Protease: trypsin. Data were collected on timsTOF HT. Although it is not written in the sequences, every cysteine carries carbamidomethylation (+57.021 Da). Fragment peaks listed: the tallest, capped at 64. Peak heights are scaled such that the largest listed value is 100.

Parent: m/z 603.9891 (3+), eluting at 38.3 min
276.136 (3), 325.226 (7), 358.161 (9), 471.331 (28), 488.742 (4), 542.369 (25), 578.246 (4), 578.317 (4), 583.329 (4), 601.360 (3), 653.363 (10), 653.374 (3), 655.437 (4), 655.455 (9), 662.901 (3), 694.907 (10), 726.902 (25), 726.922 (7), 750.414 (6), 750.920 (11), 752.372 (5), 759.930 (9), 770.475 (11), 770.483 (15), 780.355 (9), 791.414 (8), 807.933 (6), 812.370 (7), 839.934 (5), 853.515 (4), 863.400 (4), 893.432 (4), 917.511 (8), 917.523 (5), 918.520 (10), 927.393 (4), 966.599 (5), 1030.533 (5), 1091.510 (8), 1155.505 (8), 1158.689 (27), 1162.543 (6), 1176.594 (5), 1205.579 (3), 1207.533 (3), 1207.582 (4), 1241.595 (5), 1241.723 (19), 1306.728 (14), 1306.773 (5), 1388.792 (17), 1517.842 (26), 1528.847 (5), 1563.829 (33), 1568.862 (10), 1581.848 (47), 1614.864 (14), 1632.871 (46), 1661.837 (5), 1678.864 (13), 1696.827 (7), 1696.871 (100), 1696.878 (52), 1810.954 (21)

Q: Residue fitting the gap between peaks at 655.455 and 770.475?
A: A residue mass of 115.027, that of aspartate (D), matches the observed gap of 115.020.

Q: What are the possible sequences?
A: LDEFM[Oxidation]KLM[Oxidation]DIAPVKK
Conf.: very strong

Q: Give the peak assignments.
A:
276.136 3 internal M[Oxidation]K
325.226 7 ?
358.161 9 b3+
471.331 28 y4+
488.742 4 ?
542.369 25 y5+
578.246 4 b9++
578.317 4 ?
583.329 4 ?
601.360 3 ?
653.363 10 y11++
653.374 3 ?
655.437 4 ?
655.455 9 y6+
662.901 3 ?
694.907 10 ?
726.902 25 y12++
726.922 7 ?
750.414 6 ?
750.920 11 ?
752.372 5 ?
759.930 9 ?
770.475 11 y7+
770.483 15 ?
780.355 9 b6+
791.414 8 y13++
807.933 6 ?
812.370 7 ?
839.934 5 y14-H2O++
853.515 4 y8-CH4SO+
863.400 4 ?
893.432 4 b7+
917.511 8 y8+
917.523 5 ?
918.520 10 ?
927.393 4 ?
966.599 5 y9-CH4SO+
1030.533 5 ?
1091.510 8 b9-CH4SO+
1155.505 8 b9+
1158.689 27 y10+
1162.543 6 ?
1176.594 5 ?
1205.579 3 ?
1207.533 3 ?
1207.582 4 ?
1241.595 5 ?
1241.723 19 y11-CH4SO+
1306.728 14 ?
1306.773 5 ?
1388.792 17 y12-CH4SO+
1517.842 26 y13-CH4SO+
1528.847 5 ?
1563.829 33 y13-H2O+
1568.862 10 ?
1581.848 47 y13+
1614.864 14 ?
1632.871 46 y14-CH4SO+
1661.837 5 ?
1678.864 13 y14-H2O+
1696.827 7 ?
1696.871 100 y14+
1696.878 52 ?
1810.954 21 ?

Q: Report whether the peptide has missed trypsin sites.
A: 2 (after K6 and K14).

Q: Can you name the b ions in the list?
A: b3, b6, b7 and b9.

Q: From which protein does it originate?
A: OmpA-like domain-containing protein (D1631_17665, A0A3M7TMT7), residues 264 to 278; the same sequence is also encoded elsewhere (other genes: 1).